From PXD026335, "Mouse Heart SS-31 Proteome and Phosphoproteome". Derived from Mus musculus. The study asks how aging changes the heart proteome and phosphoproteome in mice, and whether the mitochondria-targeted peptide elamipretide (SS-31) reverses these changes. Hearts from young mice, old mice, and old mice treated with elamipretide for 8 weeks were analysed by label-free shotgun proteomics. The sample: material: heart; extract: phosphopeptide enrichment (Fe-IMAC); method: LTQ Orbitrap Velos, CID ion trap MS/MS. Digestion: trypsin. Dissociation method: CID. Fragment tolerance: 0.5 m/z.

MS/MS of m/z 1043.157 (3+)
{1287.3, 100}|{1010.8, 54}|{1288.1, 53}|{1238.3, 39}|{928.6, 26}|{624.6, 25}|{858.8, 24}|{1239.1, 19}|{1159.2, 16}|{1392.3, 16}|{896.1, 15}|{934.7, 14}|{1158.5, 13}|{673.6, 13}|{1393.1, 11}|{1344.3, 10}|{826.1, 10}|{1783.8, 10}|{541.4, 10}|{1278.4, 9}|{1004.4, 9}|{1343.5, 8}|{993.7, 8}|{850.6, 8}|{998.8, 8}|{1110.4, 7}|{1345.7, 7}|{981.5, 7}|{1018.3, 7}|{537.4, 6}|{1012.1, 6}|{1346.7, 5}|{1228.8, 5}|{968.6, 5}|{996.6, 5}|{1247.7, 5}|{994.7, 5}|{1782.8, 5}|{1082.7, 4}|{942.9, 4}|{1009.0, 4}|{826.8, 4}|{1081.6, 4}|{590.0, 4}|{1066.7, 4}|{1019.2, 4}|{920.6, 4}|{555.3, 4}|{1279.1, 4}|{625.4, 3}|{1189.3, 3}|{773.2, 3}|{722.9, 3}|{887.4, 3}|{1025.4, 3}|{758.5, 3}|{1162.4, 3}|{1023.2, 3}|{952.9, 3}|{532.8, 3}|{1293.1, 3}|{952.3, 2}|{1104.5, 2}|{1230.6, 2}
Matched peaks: 887.4 = y8 | 1081.6 = y10 +PP | 541.4 = y10²⁺ | 1345.7 = y12 +PS[Phospho] | 722.9 = y13²⁺ +V | 850.6 = y16²⁺ +PSA | 934.7 = y18²⁺ +PA | 1066.7 = y20²⁺ +PS[Phospho] | 1158.5 = y22²⁺ +PS | 1287.3 = y24²⁺ +PC[Carbamidomethyl] | 858.8 = y24³⁺ | 1392.3 = y26²⁺ +PI | 928.6 = y26³⁺ | 555.3 = b6 | 996.6 = b10 | 1782.8 = b18 | 1230.6 = y11-H2O | 1247.7 = y12-H3PO4 | 1004.4 = y29-H2O³⁺ | 537.4 = b6-H2O | 624.6 = y12-H3PO4²⁺ or y11²⁺ | 826.1 = y23³⁺ or y24-H3PO4³⁺ | 896.1 = y26-H3PO4³⁺ or y25³⁺ | 1238.3 = y24-H3PO4²⁺ or y23²⁺ | 1278.4 = b26-H3PO4²⁺ or y24-H2O²⁺ | 1343.5 = y25²⁺ or y26-H3PO4²⁺ | 1010.8 = prec-H3PO4³⁺
Top candidate: VSSAPIPC[Carbamidomethyl]PSPS[Phospho]PAPSAVPS[Phospho]PPKNVAAEQK, probability 0.90; alternatively VSSAPIPC[Carbamidomethyl]PS[Phospho]PSPAPSAVPS[Phospho]PPKNVAAEQK, probability 0.05
Localization is not certain.
Taxon: Mus musculus
Precursor neutral mass: 3126.449 Da
Order not shown by the fragments: V1-A4, P5-I6, P7-C8, P9-S10, P11-S12, P13-A14, P15-A17, P19-S20, K23-K30